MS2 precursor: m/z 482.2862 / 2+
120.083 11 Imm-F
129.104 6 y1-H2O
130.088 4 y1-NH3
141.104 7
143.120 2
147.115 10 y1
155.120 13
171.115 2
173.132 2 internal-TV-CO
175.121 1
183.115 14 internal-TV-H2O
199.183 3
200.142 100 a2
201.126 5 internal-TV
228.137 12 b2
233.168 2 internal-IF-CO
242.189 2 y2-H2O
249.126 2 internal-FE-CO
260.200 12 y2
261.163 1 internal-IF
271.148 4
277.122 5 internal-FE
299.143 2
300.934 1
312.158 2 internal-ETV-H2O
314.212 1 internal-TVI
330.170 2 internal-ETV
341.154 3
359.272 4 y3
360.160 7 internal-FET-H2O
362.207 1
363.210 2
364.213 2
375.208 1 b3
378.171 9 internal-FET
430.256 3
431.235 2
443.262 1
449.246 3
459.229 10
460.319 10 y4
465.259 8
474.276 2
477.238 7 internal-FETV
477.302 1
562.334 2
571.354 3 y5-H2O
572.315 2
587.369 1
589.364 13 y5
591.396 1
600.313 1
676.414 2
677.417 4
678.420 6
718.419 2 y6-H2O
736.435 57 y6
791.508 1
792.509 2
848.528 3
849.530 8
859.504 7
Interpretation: NIFETVIK
Probability correct: 99%
Mods: none
Cleavages seen: 6 of 7
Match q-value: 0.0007
Order not fixed by the main ion series: N1-I2

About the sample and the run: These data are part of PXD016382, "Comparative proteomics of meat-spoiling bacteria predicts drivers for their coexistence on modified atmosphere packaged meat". Sample details: material: bacterial cells; medium: meat simulation medium; time: exponential growth phase. Digested with trypsin. The measurements used Q Exactive HF-X as the mass spectrometer and HCD for fragmentation.